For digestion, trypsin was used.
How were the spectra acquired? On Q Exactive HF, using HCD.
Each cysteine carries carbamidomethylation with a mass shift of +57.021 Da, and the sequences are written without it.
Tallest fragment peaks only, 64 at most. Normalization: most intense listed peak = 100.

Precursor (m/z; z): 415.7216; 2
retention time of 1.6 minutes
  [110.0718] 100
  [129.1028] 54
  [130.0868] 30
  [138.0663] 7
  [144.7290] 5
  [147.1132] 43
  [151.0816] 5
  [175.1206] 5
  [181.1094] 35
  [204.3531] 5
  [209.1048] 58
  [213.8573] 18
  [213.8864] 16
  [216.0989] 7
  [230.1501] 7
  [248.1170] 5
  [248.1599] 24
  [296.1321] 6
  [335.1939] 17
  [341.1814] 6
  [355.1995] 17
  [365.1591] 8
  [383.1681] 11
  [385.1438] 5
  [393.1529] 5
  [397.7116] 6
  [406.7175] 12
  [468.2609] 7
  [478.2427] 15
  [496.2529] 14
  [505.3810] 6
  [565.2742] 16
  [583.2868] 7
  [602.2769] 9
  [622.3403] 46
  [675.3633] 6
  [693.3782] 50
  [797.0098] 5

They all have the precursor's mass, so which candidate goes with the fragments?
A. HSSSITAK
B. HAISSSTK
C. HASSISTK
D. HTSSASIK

C, which is HASSISTK. How many b and y ions match? 2 for A, 8 for B, 10 for C and 2 for D.

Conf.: almost certain, 99%
Assigned peaks: 147.1132 (y1), 248.1599 (y2), 335.1939 (y3), 622.3403 (y6), 693.3782 (y7), 209.1048 (b2), 296.1321 (b3), 383.1681 (b4), 496.2529 (b5), 583.2868 (b6), 129.1028 (y1-18), 130.0868 (y1-17), 230.1501 (y2-18), 675.3633 (y7-18), 365.1591 (b4-18), 478.2427 (b5-18), 565.2742 (b6-18), 181.1094 (a2), 468.2609 (a5), 406.7175 (parent-18^2), 110.0718 (immonium H)